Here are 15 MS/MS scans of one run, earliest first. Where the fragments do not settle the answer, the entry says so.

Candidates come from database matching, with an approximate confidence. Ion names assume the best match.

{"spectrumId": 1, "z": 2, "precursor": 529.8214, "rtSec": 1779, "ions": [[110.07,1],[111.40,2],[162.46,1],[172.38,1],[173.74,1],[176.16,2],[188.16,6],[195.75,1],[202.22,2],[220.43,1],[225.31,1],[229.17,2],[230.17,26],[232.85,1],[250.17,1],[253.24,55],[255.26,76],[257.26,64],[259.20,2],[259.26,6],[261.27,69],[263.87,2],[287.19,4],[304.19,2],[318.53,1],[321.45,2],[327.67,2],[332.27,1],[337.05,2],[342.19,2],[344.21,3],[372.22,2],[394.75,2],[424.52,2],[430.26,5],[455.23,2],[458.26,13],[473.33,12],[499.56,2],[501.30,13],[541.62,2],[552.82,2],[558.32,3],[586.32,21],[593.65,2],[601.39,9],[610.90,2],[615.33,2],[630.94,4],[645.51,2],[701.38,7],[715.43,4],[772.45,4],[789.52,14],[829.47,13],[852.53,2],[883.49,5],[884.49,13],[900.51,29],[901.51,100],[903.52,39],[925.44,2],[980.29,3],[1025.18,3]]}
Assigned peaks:
mz,ion
473.33,y2
601.39,y4
715.43,y5
772.45,y6
287.19,b1
344.21,b2
458.26,b3
586.32,b5
259.20,a1
430.26,a3
558.32,a5
230.17,tag ion
Proposed sequence: (tmt)-GGNAGPK(tmt) (fairly high)
Monoisotopic mass: 1057.6286 Da
Bond coverage: 4 of 6

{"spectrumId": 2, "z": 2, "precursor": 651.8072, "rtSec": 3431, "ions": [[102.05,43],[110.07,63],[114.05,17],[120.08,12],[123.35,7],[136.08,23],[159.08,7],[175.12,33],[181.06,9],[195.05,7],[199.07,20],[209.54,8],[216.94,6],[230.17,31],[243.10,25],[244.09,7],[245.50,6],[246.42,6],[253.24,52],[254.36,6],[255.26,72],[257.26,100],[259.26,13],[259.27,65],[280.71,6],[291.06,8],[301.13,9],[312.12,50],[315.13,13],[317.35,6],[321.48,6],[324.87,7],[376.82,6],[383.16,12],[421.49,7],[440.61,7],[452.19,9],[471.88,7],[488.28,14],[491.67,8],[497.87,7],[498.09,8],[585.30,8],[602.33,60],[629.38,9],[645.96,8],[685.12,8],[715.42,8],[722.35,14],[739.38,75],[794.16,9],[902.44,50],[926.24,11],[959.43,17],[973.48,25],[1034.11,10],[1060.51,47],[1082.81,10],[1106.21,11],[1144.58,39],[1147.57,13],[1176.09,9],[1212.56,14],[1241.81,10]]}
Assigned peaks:
mz,ion
175.12,y1
488.28,y4
602.33,y5
739.38,y6
902.44,y7
973.48,y8
1060.51,y9
114.05,b1
243.10,b2
585.30,y5-NH3
722.35,y6-NH3
312.12,b3-H2O
383.16,b4-H2O
315.13,internal NEA
452.19,internal HNEA
102.05,immonium E
110.07,immonium H
136.08,immonium Y
Proposed sequence: (ac)-AESAYHNEALR (high)
Monoisotopic mass: 1301.6000 Da
Bond coverage: 8 of 10
Protein's organism: Mytilus galloprovincialis

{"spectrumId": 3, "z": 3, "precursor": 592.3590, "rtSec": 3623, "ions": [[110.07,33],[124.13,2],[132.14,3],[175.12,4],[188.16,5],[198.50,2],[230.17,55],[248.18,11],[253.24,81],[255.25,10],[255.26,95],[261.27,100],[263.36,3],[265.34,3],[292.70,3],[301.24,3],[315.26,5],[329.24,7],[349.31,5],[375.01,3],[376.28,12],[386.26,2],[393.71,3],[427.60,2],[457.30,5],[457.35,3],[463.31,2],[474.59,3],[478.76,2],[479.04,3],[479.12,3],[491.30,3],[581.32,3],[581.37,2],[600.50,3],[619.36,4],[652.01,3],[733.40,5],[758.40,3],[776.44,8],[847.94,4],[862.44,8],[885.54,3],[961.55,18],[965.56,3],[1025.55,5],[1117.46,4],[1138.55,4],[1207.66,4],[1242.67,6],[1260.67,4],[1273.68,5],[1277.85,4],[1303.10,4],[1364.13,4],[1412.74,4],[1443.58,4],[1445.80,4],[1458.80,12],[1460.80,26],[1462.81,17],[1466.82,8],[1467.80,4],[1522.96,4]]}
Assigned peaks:
mz,ion
376.28,y1
491.30,y2
619.36,y3
733.40,y4
862.44,y5
329.24,b1
457.30,b2
301.24,a1
230.17,tag ion
Proposed sequence: (tmt)-VQK(tmt)VENQDK(tmt) (fairly high)
Monoisotopic mass: 1774.0557 Da
Bond coverage: 7 of 8
Protein's organism: Mytilus galloprovincialis

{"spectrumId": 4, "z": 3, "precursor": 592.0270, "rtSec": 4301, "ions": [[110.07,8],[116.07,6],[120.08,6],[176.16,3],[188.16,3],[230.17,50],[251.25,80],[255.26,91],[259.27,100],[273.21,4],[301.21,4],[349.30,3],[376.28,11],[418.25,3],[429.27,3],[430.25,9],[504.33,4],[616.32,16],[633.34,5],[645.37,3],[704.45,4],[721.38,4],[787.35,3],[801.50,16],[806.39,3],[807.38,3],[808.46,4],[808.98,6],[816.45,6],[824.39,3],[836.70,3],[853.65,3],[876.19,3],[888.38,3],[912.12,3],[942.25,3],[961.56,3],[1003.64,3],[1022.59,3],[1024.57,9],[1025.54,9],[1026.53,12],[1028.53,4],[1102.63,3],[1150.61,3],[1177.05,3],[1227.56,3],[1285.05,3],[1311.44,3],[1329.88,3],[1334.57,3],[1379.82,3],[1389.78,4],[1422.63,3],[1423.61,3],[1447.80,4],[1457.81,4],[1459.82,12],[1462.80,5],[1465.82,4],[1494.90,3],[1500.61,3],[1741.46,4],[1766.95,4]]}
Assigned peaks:
mz,ion
376.28,y1
504.33,y3
704.45,y5
801.50,y6
301.21,b1
430.25,b2
616.32,b4
273.21,a1
230.17,tag ion
Proposed sequence: (tmt)-AEADK(tmt)PLSGAK(tmt) (fairly high)
Monoisotopic mass: 1773.0605 Da
Bond coverage: 7 of 10
Protein's organism: Mytilus galloprovincialis

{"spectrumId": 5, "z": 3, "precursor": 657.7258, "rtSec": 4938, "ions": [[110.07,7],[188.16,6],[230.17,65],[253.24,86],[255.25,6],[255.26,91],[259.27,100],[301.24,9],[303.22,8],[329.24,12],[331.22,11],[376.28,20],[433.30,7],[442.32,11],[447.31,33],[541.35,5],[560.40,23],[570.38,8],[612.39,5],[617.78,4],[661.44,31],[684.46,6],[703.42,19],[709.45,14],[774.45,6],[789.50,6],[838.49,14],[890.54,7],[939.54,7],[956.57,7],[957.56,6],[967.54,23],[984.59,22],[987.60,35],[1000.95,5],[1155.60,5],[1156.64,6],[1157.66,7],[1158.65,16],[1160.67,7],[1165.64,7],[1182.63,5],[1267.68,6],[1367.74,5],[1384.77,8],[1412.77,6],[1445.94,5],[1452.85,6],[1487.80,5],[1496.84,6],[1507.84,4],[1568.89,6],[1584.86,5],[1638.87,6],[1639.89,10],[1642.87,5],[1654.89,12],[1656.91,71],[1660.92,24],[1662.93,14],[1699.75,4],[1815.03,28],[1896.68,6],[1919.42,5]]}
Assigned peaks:
mz,ion
376.28,y1
447.31,y2
560.40,y3
661.44,y4
789.50,y5
890.54,y6
987.60,y7
329.24,b1
442.32,b2
570.38,b3
1384.77,y10-NH3
709.45,b4-NH3
838.49,b5-NH3
967.54,b6-NH3
1165.64,b8-NH3
1507.84,b11-NH3
301.24,a1
230.17,tag ion
Proposed sequence: (tmt)-VIQREEPTQTLAK(tmt) (high)
Monoisotopic mass: 1970.1566 Da
Bond coverage: 10 of 12
Protein's organism: Mytilus galloprovincialis

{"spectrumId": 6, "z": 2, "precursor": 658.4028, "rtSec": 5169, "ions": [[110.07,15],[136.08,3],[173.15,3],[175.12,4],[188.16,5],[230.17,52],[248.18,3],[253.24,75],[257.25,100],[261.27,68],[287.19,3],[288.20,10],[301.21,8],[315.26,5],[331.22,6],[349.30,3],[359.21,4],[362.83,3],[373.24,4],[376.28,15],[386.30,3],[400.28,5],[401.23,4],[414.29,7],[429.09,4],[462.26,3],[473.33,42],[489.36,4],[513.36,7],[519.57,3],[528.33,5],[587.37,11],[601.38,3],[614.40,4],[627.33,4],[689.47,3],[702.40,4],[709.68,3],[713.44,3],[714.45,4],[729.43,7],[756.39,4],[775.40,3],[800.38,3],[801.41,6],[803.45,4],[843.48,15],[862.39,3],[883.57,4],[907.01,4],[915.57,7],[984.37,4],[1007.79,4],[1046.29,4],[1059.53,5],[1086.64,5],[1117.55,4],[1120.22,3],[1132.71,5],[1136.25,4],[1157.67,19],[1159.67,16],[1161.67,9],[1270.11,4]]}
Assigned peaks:
mz,ion
376.28,y1
473.33,y2
587.37,y4
702.40,y5
803.45,y6
301.21,b1
414.29,b2
513.36,b3
614.40,b4
729.43,b5
843.48,b7
386.30,a2
230.17,tag ion
Proposed sequence: (tmt)-ALVTDGGPK(tmt) (medium); (tmt)-ALVTDGPGK(tmt) (very low)
The order of two neighbouring residues is in doubt.

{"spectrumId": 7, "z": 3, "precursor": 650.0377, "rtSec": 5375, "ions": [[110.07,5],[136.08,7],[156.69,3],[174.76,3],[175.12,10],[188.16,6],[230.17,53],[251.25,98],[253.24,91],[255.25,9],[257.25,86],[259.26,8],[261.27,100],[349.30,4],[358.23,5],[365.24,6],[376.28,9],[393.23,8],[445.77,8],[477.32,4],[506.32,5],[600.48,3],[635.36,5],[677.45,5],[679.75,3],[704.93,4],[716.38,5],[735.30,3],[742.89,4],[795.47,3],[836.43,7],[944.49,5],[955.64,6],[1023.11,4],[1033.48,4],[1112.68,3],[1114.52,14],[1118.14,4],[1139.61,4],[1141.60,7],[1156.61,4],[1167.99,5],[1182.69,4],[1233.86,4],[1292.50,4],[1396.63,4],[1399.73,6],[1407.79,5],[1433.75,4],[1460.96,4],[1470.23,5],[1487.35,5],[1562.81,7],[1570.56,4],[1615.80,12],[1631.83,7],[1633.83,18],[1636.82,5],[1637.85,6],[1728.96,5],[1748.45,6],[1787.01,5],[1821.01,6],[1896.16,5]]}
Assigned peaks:
mz,ion
376.28,y1
477.32,y2
1112.68,y5
393.23,b1
506.32,b2
635.36,b3
836.43,b5
1114.52,b7
365.24,a1
136.08,immonium Y
230.17,tag ion
Proposed sequence: (tmt)-YLENSYDK(tmt)TK(tmt) (fairly high)
Monoisotopic mass: 1947.0922 Da
Bond coverage: 7 of 9

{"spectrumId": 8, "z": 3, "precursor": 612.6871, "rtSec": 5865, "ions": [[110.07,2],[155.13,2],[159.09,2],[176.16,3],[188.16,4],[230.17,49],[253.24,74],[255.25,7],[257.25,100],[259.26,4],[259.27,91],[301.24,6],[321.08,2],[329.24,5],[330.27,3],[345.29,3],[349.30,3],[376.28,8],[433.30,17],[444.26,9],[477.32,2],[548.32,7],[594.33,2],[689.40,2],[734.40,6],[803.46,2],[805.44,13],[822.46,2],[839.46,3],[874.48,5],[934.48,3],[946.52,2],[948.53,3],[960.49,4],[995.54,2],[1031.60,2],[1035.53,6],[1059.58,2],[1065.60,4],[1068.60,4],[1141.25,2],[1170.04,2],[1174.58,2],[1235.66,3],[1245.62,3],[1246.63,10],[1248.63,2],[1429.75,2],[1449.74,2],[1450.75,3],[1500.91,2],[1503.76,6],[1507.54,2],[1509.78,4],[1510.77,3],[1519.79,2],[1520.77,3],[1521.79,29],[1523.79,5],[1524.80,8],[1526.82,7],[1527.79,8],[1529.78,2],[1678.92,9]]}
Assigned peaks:
mz,ion
376.28,y1
433.30,y2
548.32,y3
734.40,y4
805.44,y5
934.48,y6
1035.53,y7
329.24,b1
444.26,b2
1031.60,b5
301.24,a1
159.09,immonium W
230.17,tag ion
Proposed sequence: (tmt)-VDK(tmt)TEAWDGK(tmt) (fairly high)
Monoisotopic mass: 1835.0397 Da
Bond coverage: 9 of 9
Protein's organism: Mytilus galloprovincialis

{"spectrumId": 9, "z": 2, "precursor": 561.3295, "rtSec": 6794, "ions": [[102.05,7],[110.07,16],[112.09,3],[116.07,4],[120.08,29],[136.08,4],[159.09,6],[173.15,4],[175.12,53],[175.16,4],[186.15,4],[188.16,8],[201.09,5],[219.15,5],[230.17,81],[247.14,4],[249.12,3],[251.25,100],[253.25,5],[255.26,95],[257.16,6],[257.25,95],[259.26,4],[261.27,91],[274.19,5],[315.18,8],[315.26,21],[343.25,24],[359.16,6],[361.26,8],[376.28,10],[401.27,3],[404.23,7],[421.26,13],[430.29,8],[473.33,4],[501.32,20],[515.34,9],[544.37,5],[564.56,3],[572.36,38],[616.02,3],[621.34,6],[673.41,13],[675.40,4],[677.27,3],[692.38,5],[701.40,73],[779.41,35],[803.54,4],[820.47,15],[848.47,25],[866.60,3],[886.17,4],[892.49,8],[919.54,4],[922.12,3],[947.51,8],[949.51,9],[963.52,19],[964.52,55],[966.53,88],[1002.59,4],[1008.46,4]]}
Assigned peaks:
mz,ion
175.12,y1
274.19,y2
421.26,y3
621.34,y5
692.38,y6
779.41,y7
343.25,b1
430.29,b2
501.32,b3
572.36,b4
701.40,b5
848.47,b6
257.16,y2-NH3
404.23,y3-NH3
315.26,a1
473.33,a3
544.37,a4
673.41,a5
820.47,a6
359.16,internal SAAE
102.05,immonium E
112.09,immonium R-NH3
120.08,immonium F
230.17,tag ion
Proposed sequence: (tmt)-LSAAEFVR (high)
Monoisotopic mass: 1120.6443 Da
Bond coverage: 7 of 7
Protein's organism: Mytilus galloprovincialis

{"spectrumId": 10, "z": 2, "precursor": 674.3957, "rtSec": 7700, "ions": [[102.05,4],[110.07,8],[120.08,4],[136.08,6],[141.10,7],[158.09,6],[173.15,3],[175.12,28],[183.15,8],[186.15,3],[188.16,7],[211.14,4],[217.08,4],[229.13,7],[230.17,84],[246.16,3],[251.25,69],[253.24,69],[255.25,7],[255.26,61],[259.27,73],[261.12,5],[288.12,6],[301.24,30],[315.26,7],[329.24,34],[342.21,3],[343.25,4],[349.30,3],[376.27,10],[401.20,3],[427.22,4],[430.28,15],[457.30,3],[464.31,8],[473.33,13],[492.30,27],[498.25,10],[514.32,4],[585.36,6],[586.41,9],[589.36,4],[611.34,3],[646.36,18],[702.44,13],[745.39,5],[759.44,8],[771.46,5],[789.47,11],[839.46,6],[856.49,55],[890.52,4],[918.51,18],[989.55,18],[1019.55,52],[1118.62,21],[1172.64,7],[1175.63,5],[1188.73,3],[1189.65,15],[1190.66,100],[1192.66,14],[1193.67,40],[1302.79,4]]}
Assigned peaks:
mz,ion
175.12,y1
246.16,y2
430.28,y4
759.44,y7
856.49,y8
1019.55,y9
329.24,b1
492.30,b2
589.36,b3
702.44,b4
789.47,b5
918.51,b6
989.55,b7
158.09,y1-NH3
229.13,y2-NH3
342.21,y3-NH3
839.46,y8-NH3
771.46,b5-H2O
301.24,a1
464.31,a2
890.52,a6
288.12,internal SEA
401.20,internal ISEA
427.22,internal PISE
498.25,internal PISEA
611.34,internal PISEAL
102.05,immonium E
136.08,immonium Y
230.17,tag ion
Proposed sequence: (tmt)-VYPISEALAR (high)
Monoisotopic mass: 1346.7761 Da
Bond coverage: 9 of 9
Protein's organism: Mytilus galloprovincialis

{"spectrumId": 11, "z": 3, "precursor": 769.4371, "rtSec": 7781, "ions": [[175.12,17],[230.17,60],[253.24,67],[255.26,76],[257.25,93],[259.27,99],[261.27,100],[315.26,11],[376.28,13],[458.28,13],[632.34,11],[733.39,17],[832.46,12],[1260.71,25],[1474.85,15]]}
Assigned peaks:
mz,ion
175.12,y1
1260.71,y9
1474.85,y11
458.28,b2
632.34,b4
733.39,b5
832.46,b6
315.26,a1
230.17,tag ion
Proposed sequence: (tmt)-IDSSTVTLSVEDK(tmt)NALR (fairly high)
Monoisotopic mass: 2305.2895 Da
Bond coverage: 6 of 16
Protein's organism: Mytilus galloprovincialis

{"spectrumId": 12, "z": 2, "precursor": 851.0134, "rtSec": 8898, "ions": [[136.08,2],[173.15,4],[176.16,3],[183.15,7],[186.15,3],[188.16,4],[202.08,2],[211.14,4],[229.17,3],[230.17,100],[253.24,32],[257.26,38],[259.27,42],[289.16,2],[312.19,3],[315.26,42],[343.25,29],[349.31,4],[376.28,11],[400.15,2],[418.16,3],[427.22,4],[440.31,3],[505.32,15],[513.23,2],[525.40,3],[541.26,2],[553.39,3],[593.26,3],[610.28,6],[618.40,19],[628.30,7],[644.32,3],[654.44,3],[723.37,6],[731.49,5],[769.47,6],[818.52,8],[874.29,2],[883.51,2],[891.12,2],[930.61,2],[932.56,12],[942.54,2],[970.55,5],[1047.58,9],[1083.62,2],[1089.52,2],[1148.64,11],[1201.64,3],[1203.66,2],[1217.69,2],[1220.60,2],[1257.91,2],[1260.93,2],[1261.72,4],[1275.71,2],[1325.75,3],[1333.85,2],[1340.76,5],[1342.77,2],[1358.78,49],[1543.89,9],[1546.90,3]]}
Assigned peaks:
mz,ion
376.28,y1
505.32,y2
618.40,y3
731.49,y4
818.52,y5
932.56,y6
1047.58,y7
1148.64,y8
1261.72,y9
1358.78,y10
343.25,b1
440.31,b2
553.39,b3
654.44,b4
769.47,b5
883.51,b6
970.55,b7
1083.62,b8
1325.75,b10
1340.76,y10-H2O
315.26,a1
525.40,a3
942.54,a7
183.15,internal PL-CO
202.08,internal NS
211.14,internal PL
312.19,internal PLT
418.16,internal TDNS
427.22,internal PLTD
541.26,internal PLTDN
628.30,internal PLTDNS
230.17,tag ion
Proposed sequence: (tmt)-IPLTDNSIIEK(tmt) (high)
Monoisotopic mass: 1700.0126 Da
Bond coverage: 10 of 10
Protein's organism: Mytilus galloprovincialis

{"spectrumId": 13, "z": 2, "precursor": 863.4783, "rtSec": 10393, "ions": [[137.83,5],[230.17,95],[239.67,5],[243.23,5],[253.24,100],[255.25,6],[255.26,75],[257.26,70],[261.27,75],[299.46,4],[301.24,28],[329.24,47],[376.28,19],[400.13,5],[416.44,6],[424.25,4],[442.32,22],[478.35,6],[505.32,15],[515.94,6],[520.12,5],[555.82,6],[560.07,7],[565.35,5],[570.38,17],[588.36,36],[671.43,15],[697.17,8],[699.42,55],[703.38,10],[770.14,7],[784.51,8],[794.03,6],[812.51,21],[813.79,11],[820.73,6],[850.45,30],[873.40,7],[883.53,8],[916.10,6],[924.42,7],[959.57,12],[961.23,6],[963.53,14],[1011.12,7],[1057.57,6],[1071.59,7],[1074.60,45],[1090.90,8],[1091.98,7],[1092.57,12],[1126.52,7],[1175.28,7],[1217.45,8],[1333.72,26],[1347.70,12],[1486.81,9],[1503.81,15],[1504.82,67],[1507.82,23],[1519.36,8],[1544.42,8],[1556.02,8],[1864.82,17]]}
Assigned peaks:
mz,ion
376.28,y1
505.32,y2
329.24,b1
442.32,b2
570.38,b3
699.42,b4
812.51,b5
959.57,b6
1074.60,b7
588.36,y3-CH4SO
703.38,y4-CH4SO
850.45,y5-CH4SO
963.53,y6-CH4SO
1333.72,y9-CH4SO
1057.57,b7-NH3
301.24,a1
671.43,a4
784.51,a5
230.17,tag ion
Proposed sequence: (tmt)-VLQEIFDM(ox)EK(tmt) (high)
Monoisotopic mass: 1724.9425 Da
Bond coverage: 9 of 9
Protein's organism: Mytilus galloprovincialis

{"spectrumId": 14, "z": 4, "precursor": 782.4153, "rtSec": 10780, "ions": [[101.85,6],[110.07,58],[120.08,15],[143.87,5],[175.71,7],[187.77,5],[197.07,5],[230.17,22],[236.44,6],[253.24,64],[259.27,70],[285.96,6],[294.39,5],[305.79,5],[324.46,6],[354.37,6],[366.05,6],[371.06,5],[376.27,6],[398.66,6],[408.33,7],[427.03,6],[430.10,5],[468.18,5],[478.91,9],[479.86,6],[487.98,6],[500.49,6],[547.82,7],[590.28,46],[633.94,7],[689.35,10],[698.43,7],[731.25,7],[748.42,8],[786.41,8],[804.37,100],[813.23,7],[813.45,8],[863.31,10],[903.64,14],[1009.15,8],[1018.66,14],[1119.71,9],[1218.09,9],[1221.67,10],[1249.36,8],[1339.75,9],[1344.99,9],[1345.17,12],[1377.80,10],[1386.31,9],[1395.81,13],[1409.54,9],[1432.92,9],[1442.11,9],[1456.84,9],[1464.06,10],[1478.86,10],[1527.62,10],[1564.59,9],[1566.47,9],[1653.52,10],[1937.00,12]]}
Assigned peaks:
mz,ion
376.27,y1
903.64,y4
1018.66,y5
1119.71,y6
1395.81,y8
590.28,b3
689.35,b4
804.37,b5
1377.80,y8-H2O
1478.86,y9-H2O
110.07,immonium H
120.08,immonium F
230.17,tag ion
Proposed sequence: (tmt)-NMDVDHNDFLSLTEFTDGLK(tmt)K(tmt) (fairly high)
Monoisotopic mass: 3125.6312 Da
Bond coverage: 8 of 20
Protein's organism: Mytilus galloprovincialis

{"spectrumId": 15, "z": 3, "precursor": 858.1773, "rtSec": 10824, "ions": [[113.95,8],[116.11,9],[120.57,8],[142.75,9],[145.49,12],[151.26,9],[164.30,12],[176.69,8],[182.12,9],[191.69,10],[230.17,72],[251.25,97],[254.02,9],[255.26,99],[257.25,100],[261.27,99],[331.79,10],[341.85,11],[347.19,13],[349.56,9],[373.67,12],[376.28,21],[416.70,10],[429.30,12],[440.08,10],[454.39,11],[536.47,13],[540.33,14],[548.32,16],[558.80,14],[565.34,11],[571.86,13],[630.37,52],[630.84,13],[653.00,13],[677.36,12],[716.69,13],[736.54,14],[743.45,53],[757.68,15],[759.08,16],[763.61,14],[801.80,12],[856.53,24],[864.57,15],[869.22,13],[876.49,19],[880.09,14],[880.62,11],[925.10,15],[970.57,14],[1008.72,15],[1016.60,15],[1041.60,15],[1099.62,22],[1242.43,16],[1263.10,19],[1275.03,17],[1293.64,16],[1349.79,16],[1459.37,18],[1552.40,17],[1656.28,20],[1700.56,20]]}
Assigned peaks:
mz,ion
376.28,y1
548.32,y3
677.36,y4
630.37,b4
743.45,b5
856.53,b6
970.57,b7
1099.62,b8
1041.60,b15++
1016.60,y5-H2O
230.17,tag ion
Proposed sequence: (tmt)-GTIEILNEVNLIK(tmt)EGDK(tmt) (high)
Monoisotopic mass: 2571.5092 Da
Bond coverage: 9 of 16

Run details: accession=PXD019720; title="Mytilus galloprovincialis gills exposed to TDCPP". Organism of origin: Mytilus galloprovincialis. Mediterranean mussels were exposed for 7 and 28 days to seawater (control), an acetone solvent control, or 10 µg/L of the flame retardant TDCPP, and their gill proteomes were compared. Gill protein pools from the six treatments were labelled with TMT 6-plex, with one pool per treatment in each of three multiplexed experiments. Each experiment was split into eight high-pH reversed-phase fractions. The protein sample was treated with trypsin for digestion. The peptides were measured on LTQ Orbitrap Elite.